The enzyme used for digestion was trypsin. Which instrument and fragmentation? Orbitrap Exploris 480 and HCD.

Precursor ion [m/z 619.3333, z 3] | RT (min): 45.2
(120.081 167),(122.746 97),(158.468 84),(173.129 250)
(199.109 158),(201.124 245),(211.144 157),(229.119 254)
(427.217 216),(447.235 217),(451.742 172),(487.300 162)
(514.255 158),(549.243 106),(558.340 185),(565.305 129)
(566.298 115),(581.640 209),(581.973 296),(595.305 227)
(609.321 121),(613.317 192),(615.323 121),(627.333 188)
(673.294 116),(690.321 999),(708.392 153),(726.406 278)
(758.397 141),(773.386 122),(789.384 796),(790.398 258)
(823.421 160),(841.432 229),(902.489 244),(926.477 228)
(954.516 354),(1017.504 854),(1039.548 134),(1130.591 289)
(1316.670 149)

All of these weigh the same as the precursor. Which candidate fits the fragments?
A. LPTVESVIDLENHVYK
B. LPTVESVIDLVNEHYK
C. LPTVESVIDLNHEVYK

Option: B; peptide: LPTVESVIDLVNEHYK.

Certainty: 0.99
Interpreted peaks:
447.235	y3
690.321	y5
789.384	y6
902.489	y7
451.742	y7^2
1017.504	y8
1130.591	y9
615.323	y10^2
1316.670	y11
823.421	y14^2
581.640	y15^3
211.144	b2
627.333	b6
726.406	b7
954.516	b9
673.294	y5-NH3
609.321	b6-H2O
708.392	b7-H2O
613.317	precursor-H2O^3
173.129	int TV-CO
199.109	int PT
201.124	int TV
229.119	int VE
427.217	int PTVE
581.973	y15^3 iso1